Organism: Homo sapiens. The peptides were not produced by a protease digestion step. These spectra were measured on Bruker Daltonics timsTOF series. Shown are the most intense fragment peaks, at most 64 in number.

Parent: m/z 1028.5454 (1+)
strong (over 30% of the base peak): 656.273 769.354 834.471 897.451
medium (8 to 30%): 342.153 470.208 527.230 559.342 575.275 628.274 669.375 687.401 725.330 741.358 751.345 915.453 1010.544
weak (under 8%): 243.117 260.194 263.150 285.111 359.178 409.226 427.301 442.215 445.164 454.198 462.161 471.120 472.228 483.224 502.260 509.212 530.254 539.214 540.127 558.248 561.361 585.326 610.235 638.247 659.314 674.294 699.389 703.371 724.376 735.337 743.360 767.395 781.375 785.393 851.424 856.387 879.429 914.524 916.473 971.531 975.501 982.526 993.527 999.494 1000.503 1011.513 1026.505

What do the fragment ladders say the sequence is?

Precursor neutral mass is 1027.538 Da (m/z 1028.5454, charge state 1+).

y series, read from the C-terminus, beginning at water plus a proton (19.018):
y2 260.194: +241.176 = a gap that fits K + L/I (order open)
y 559.342: +299.148 = a gap that fits L/I + W (order open)
y 687.401: +128.059 = Q
y 834.471: +147.070 = F
y 971.531: +137.060 = H
Whole peptide (MH+) minus the last y ion: 57.01 = G

b series, read from the N-terminus, beginning at a proton (1.007):
b 342.153: +341.146 = an unresolved gap
b 470.208: +128.055 = Q
b 527.230: +57.022 = G
b 656.273: +129.043 = E
b 769.354: +113.081 = L/I
b 897.451: +128.097 = K
Gap from the last b ion to MH+ - H2O: 113.08 = L/I

The matched sequence, GHFQGEIKL, has a theoretical mass of 1027.545 Da. Note that the steps do not separate L from I.

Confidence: very strong, 99%
Assigned peaks: 260.194: y2 | 342.153: b3 | 442.215: a4 | 470.208: b4 | 509.212: b5-H2O | 527.230: b5 | 559.342: y5 | 628.274: a6 | 656.273: b6 | 669.375: y6-H2O | 687.401: y6 | 741.358: a7 | 751.345: b7-H2O | 769.354: b7 | 834.471: y7 | 879.429: b8-H2O | 897.451: b8 | 971.531: y8 | 1010.544: parent-H2O | 1011.513: parent-NH3